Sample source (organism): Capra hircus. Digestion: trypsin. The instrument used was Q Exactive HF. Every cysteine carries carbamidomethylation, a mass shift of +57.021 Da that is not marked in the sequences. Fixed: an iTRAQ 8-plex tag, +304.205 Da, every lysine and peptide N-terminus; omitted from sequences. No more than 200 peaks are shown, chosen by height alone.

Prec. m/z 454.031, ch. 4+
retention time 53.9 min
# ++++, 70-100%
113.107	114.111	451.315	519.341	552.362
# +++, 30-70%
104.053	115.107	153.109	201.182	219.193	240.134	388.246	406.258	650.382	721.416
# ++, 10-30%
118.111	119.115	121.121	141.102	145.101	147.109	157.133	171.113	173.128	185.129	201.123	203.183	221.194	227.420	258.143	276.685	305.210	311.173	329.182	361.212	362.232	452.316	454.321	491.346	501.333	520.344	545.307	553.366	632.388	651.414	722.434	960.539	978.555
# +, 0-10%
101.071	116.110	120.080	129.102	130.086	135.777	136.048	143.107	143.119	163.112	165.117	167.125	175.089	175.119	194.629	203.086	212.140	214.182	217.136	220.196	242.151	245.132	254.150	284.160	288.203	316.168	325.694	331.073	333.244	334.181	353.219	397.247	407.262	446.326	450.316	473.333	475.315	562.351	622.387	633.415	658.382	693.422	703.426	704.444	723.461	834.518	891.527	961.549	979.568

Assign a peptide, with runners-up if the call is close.
1. TLMALGSLAVTK - 0.99

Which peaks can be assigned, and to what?
104.053 (Imm-M), 113.107 (reporter), 114.111 (reporter), 115.107 (reporter), 116.110 (reporter), 118.111 (reporter), 119.115 (reporter), 121.121 (reporter), 157.133 (int AL-CO), 171.113 (int LG), 173.128 (int SL-CO), 185.129 (int AL), 201.123 (int SL), 217.136 (int LM-CO), 240.134 (int LGS-H2O), 245.132 (int LM), 258.143 (int LGS), 276.685 (y2++), 305.210 (intact tag), 316.168 (int LMA), 329.182 (int ALGS), 406.258 (b1), 407.262 (b1 iso1), 451.315 (y1), 452.316 (y1 iso1), 491.346 (a2), 501.333 (b2-H2O), 519.341 (b2), 520.344 (b2 iso1), 552.362 (y2), 553.366 (y2 iso1), 622.387 (a3), 633.415 (y3-H2O), 650.382 (b3), 693.422 (a4), 721.416 (b4), 891.527 (b6), 960.539 (b7-H2O), 961.549 (b7-H2O iso1), 978.555 (b7)

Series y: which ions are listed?
y1 and y2.

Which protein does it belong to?
Transgelin (A0A8C2NX92), residues 161 to 172 (other genes whose proteins hold it: 4).